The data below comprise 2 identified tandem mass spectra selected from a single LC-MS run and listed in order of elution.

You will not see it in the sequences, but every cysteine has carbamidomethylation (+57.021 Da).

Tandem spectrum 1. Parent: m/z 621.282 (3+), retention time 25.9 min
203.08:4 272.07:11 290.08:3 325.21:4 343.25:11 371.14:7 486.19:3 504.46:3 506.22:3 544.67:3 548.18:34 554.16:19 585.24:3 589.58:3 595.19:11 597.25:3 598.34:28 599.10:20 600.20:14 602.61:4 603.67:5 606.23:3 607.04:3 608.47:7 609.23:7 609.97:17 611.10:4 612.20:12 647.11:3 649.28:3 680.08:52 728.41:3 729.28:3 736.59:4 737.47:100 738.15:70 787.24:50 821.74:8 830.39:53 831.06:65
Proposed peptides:
  SDSVDYGQTHYYHQR[+6.0201] (confident, 99%)
Residues the ladder does not order: S1-D2, G7-Y11, Y12-R15
Fragment matches:
203.08 4 b_2
272.07 11 b_3-H2O
290.08 3 b_3
325.21 4 ?
343.25 11 ?
371.14 7 b_4-H2O
486.19 3 ?
504.46 3 ?
506.22 3 ?
544.67 3 ?
548.18 34 ?
554.16 19 y_13+++
585.24 3 ?
589.58 3 ?
595.19 11 ?
597.25 3 ?
598.34 28 y_9++
599.10 20 ?
600.20 14 ?
602.61 4 ?
603.67 5 ?
606.23 3 ?
607.04 3 ?
608.47 7 ?
609.23 7 y_4
609.97 17 ?
611.10 4 ?
612.20 12 ?
647.11 3 ?
649.28 3 b_6-H2O
680.08 52 y_10++
728.41 3 ?
729.28 3 ?
736.59 4 ?
737.47 100 y_11++
738.15 70 ?
787.24 50 y_12++
821.74 8 y_13-H2O++ or y_13-NH3++
830.39 53 y_13++
831.06 65 ?

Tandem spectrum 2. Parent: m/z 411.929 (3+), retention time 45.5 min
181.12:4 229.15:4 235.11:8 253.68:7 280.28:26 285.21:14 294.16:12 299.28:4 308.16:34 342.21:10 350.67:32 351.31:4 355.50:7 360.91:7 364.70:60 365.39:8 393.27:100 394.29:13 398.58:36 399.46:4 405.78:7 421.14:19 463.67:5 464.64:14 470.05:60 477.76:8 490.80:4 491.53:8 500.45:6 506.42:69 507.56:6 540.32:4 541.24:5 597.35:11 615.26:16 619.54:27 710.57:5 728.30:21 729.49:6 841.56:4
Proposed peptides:
  HK[+6.0201]DIDILIVR[+6.0201] (confident, 99%)
Organism: Mus musculus; Residues the ladder does not order: H1-I4
Fragment matches:
181.12 4 y_1
229.15 4 ?
235.11 8 ?
253.68 7 y_4++
280.28 26 y_2
285.21 14 ?
294.16 12 ?
299.28 4 b_5-H2O++
308.16 34 b_5++
342.21 10 ?
350.67 32 ?
351.31 4 ?
355.50 7 ?
360.91 7 ?
364.70 60 b_6++
365.39 8 ?
393.27 100 y_3
394.29 13 y_3 iso1
398.58 36 ?
399.46 4 ?
405.78 7 ?
421.14 19 b_7++
463.67 5 ?
464.64 14 ?
470.05 60 ?
477.76 8 b_8++
490.80 4 ?
491.53 8 ?
500.45 6 b_4
506.42 69 y_4
507.56 6 y_4 iso1
540.32 4 ?
541.24 5 ?
597.35 11 b_5-H2O
615.26 16 b_5
619.54 27 y_5
710.57 5 ?
728.30 21 b_6
729.49 6 b_6 iso1
841.56 4 b_7

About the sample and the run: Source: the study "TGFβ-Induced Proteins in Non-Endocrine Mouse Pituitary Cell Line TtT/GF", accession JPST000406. The biological source of the sample is Mus musculus. The proteins had been digested by trypsin. Acquisition was done on LTQ Orbitrap. Fragment masses are of low resolution, good to about 0.5 m/z.